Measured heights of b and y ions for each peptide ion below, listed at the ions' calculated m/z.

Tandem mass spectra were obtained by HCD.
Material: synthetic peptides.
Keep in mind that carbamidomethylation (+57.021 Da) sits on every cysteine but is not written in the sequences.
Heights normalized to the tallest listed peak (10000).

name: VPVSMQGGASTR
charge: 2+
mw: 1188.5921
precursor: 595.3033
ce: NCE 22
mz_values: [197.128, 296.197, 363.199, 383.229, 491.257, 497.243, 514.269, 545.769, 548.279, 642.328, 676.337, 699.349, 807.378, 827.408, 894.410, 993.478, 1090.531]
intensity_values: [2000, 1400, 300, 500, 400, 600, 600, 10000, 1801, 800, 1899, 200, 1000, 200, 3701, 2000, 400]
label: ["b2", "b3", "y3", "b4", "y5", "y10(2+)", "b5", "y11(2+)", "y6", "b6", "y7", "b7", "y8", "b9", "y9", "y10", "y11"]

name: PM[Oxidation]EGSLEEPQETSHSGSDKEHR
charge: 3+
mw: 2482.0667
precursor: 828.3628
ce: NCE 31
mz_values: [175.119, 245.095, 312.178, 374.138, 431.159, 441.220, 518.192, 526.747, 569.315, 620.787, 631.276, 685.308, 760.318, 771.374, 797.864, 828.396, 862.385, 889.361, 915.428, 926.906, 983.448, 1026.964, 1052.487, 1055.475, 1119.997, 1139.519, 1193.514, 1240.567, 1369.609, 1594.720]
intensity_values: [1200, 1899, 1300, 600, 200, 200, 200, 300, 1000, 400, 200, 300, 400, 200, 2500, 10000, 600, 600, 1500, 700, 600, 400, 600, 1400, 1300, 600, 300, 400, 200, 300]
label: ["y1", "b2", "y2", "b3", "b4", "y3", "b5", "y9(2+)", "y4", "y11(2+)", "b6", "y12(2+)", "b7", "y6", "y14(2+)", "y7", "y15(2+)", "b8", "y8", "y16(2+)", "y17(2+)", "y18(2+)", "y9", "y19(2+)", "y20(2+)", "y10", "y21(2+)", "y11", "y12", "y14"]

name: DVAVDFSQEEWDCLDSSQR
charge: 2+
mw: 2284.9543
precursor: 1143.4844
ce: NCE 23
mz_values: [175.119, 215.103, 286.140, 303.178, 385.208, 390.210, 477.242, 500.235, 592.269, 647.304, 705.353, 734.336, 862.394, 865.383, 893.870, 951.384, 980.410, 991.437, 1000.918, 1036.437, 1120.479, 1166.490, 1295.532, 1306.559, 1421.586, 1424.575, 1552.633, 1639.665, 1694.700, 1809.727, 1901.761]
intensity_values: [1700, 900, 7998, 1700, 5000, 3000, 5298, 3201, 6602, 4700, 2400, 3101, 1500, 5200, 1300, 2300, 10000, 5200, 5098, 6299, 5400, 8799, 6499, 3101, 1700, 4500, 2100, 2500, 500, 600, 600]
label: ["y1", "b2", "b3", "y2", "b4", "y3", "y4", "b5", "y5", "b6", "y6", "b7", "b8", "y7", "y14(2+)", "y15(2+)", "y8", "b9", "y16(2+)", "y17(2+)", "b10", "y9", "y10", "b11", "b12", "y11", "y12", "y13", "b14", "b15", "y15"]

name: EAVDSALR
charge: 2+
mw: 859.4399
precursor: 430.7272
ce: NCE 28
mz_values: [175.119, 201.087, 288.203, 330.687, 359.240, 446.272, 561.299, 660.367, 731.405]
intensity_values: [800, 1400, 900, 500, 1300, 4900, 10000, 3301, 400]
label: ["y1", "b2", "y2", "y6(2+)", "y3", "y4", "y5", "y6", "y7"]

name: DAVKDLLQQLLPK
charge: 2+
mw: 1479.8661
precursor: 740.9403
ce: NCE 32
mz_values: [147.113, 187.071, 244.166, 286.140, 357.250, 442.248, 506.277, 529.262, 562.819, 598.374, 642.346, 647.908, 683.427, 755.430, 839.535, 883.488, 1011.547, 1067.646, 1124.631, 1195.741, 1237.715]
intensity_values: [1000, 1000, 10000, 400, 1200, 800, 1100, 800, 500, 1300, 800, 100, 100, 1200, 1000, 1000, 1300, 1500, 1400, 900, 2100]
label: ["y1", "b2", "y2", "b3", "y3", "b8(2+)", "b9(2+)", "b5", "b10(2+)", "y10(2+)", "b6", "y11(2+)", "y12(2+)", "b7", "y7", "b8", "b9", "y9", "b10", "y10", "b11"]

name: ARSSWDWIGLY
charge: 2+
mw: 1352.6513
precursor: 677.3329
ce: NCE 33
mz_values: [182.081, 228.146, 295.165, 315.178, 352.187, 402.210, 445.201, 465.271, 501.743, 530.254, 586.796, 588.289, 703.316, 889.395, 1002.479, 1059.501, 1172.585]
intensity_values: [6899, 300, 2000, 100, 600, 300, 1300, 200, 200, 1400, 200, 800, 8599, 7202, 3501, 10000, 1200]
label: ["y1", "b2", "y2", "b3", "y3", "b4", "b7(2+)", "y4", "b8(2+)", "b9(2+)", "b10(2+)", "b5", "b6", "b7", "b8", "b9", "b10"]

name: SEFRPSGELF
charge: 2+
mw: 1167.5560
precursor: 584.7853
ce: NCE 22
mz_values: [166.086, 217.082, 279.170, 364.150, 445.704, 476.748, 502.246, 520.251, 649.319, 704.336, 761.358, 805.420, 890.400, 952.489, 1003.484]
intensity_values: [6699, 1500, 2900, 200, 1899, 100, 5698, 1400, 1100, 300, 300, 600, 9902, 2000, 10000]
label: ["y1", "b2", "y2", "b3", "b8(2+)", "y8(2+)", "b9(2+)", "b4", "y6", "b6", "b7", "y7", "b8", "y8", "b9"]

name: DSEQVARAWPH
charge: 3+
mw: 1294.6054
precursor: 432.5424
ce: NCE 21
mz_values: [156.077, 203.066, 253.130, 332.109, 333.677, 369.196, 418.730, 482.759, 510.246, 547.281, 590.797, 836.453]
intensity_values: [1000, 2000, 1100, 200, 700, 2300, 3301, 6602, 200, 10000, 1899, 100]
label: ["y1", "b2", "y2", "b3", "y5(2+)", "y6(2+)", "y7(2+)", "y8(2+)", "y4", "y9(2+)", "y10(2+)", "y7"]

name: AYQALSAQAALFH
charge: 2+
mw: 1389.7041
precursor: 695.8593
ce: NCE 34
mz_values: [156.077, 235.108, 303.145, 363.166, 416.229, 434.203, 479.261, 487.266, 547.287, 558.303, 634.320, 686.362, 757.399, 844.431, 957.515, 1028.552, 1156.611]
intensity_values: [9302, 4399, 7598, 10000, 3601, 4600, 100, 2400, 500, 2100, 200, 800, 1600, 3501, 1801, 1801, 200]
label: ["y1", "b2", "y2", "b3", "y3", "b4", "y9(2+)", "y4", "b5", "y5", "b6", "y6", "y7", "y8", "y9", "y10", "y11"]

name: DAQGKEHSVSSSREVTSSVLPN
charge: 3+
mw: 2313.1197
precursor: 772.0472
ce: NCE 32
mz_values: [133.061, 187.071, 230.114, 315.130, 343.198, 372.151, 629.289, 749.848, 766.348, 799.382, 849.906, 893.422, 936.938, 952.448, 971.995, 986.472, 1043.014]
intensity_values: [500, 100, 10000, 100, 500, 100, 300, 100, 300, 300, 200, 400, 1500, 100, 100, 2600, 2800]
label: ["y1", "b2", "y2", "b3", "y3", "b4", "b6", "b14(2+)", "b7", "b15(2+)", "b16(2+)", "b17(2+)", "b18(2+)", "b9", "y18(2+)", "b19(2+)", "b20(2+)"]

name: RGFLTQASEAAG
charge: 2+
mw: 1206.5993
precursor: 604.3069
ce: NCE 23
mz_values: [147.076, 218.114, 347.156, 352.198, 387.716, 431.233, 434.188, 474.282, 495.754, 505.225, 531.272, 566.791, 575.330, 703.389, 774.426, 861.458, 990.500, 1061.537]
intensity_values: [1899, 900, 200, 200, 1500, 1000, 200, 600, 5098, 100, 10000, 2300, 500, 1000, 2000, 800, 2700, 2400]
label: ["y2", "y3", "y4", "b6(2+)", "b7(2+)", "b8(2+)", "y5", "b4", "b9(2+)", "y6", "b10(2+)", "b11(2+)", "b5", "b6", "b7", "b8", "b9", "b10"]

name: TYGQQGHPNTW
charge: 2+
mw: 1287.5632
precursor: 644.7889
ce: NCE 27
mz_values: [205.097, 265.118, 306.145, 322.140, 420.188, 450.198, 484.223, 492.220, 512.733, 517.241, 542.744, 578.257, 594.265, 635.278, 654.299, 711.321, 772.337, 839.379, 967.438, 983.433, 1024.459, 1084.481, 1187.523]
intensity_values: [1200, 3701, 1300, 800, 200, 600, 100, 300, 800, 2700, 500, 400, 1200, 200, 400, 1899, 1300, 1600, 500, 800, 10000, 500, 300]
label: ["y1", "b2", "y2", "b3", "y3", "b4", "y8(2+)", "b9(2+)", "y9(2+)", "y4", "b10(2+)", "b5", "y10(2+)", "b6", "y5", "y6", "b7", "y7", "y8", "b9", "y9", "b10", "y10"]

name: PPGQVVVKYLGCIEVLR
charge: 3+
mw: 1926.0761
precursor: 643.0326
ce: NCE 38
mz_values: [175.119, 195.113, 252.134, 288.203, 380.193, 387.271, 479.261, 480.271, 484.782, 516.314, 541.324, 578.330, 625.850, 629.398, 677.398, 724.918, 774.453, 789.429, 805.493, 846.450, 866.993, 915.519, 959.534, 968.556, 1122.598, 1250.693, 1349.761, 1448.829]
intensity_values: [2800, 500, 200, 700, 1700, 1300, 2800, 600, 700, 2000, 100, 3899, 400, 1801, 3301, 100, 400, 2100, 1600, 10000, 100, 200, 4900, 100, 3301, 1400, 1000, 600]
label: ["y1", "b2", "b3", "y2", "b4", "y3", "b5", "y8(2+)", "b9(2+)", "y4", "b10(2+)", "b6", "y10(2+)", "y5", "b7", "y12(2+)", "y13(2+)", "y6", "b8", "y7", "y15(2+)", "y16(2+)", "y8", "b9", "y9", "y10", "y11", "y12"]